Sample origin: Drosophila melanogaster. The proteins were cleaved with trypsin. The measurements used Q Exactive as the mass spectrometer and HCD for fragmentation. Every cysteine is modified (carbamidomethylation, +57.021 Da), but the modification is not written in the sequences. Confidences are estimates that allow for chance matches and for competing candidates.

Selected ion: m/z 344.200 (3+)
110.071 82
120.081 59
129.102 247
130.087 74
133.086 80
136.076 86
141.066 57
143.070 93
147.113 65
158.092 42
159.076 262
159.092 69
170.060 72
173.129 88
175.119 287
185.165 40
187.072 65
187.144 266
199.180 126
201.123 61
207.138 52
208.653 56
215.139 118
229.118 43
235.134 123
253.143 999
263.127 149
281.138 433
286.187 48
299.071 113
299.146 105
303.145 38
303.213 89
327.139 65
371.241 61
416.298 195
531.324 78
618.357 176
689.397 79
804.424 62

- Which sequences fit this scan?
  LIDASDLKR (prob. 0.99)

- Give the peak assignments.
  158.092 y1-NH3; 175.119 y1; 199.180 a2; 208.653 y3^2; 286.187 y2-NH3; 303.213 y2; 416.298 y3; 531.324 y4; 618.357 y5; 689.397 y6; 804.424 y7

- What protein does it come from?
  Probable 26S proteasome non-ATPase regulatory subunit 3 (Rpn3, P25161), residues 136 to 144 (shared; other genes: 1).

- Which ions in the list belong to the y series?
  y1, y2, y3, y4, y5, y6 and y7.

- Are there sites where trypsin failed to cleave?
  The peptide has 1, after K8.

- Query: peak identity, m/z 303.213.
  The m/z 303.213 peak is y2, meaning the last 2 residues (KR), charge 1+.